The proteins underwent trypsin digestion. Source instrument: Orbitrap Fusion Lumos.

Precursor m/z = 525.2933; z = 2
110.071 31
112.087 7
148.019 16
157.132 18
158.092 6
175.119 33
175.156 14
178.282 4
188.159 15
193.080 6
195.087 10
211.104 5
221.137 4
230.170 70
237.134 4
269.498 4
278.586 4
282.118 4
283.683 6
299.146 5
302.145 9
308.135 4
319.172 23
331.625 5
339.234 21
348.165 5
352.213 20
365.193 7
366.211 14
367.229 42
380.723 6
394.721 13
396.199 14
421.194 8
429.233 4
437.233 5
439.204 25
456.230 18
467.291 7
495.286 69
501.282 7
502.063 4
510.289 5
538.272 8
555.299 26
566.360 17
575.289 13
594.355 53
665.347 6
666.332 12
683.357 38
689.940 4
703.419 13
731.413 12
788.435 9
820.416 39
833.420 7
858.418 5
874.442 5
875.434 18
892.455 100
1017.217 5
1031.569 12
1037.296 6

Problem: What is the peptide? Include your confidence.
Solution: (+229.16)-HQVHGSR (firm, 99%)

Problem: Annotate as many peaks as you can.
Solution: imm(H) at 110.071; imm(R-NH3) at 112.087; y1-NH3 at 158.092; y1 at 175.119; internal HG at 195.087; cleaved tag at 230.170; internal VH at 237.134; internal HGS at 282.118; y3-NH3 at 302.145; y3 at 319.172; a1 at 339.234; internal QVH at 365.193; b4^2 at 366.211; b1 at 367.229; b5^2 at 394.721; b6-H2O^2 at 429.233; y4-NH3 at 439.204; y4 at 456.230; a2 at 467.291; b2 at 495.286; y5-NH3 at 538.272; y5 at 555.299; a3 at 566.360; b3 at 594.355; y6-H2O at 665.347; y6-NH3 at 666.332; y6 at 683.357; a4 at 703.419; b4 at 731.413; b5 at 788.435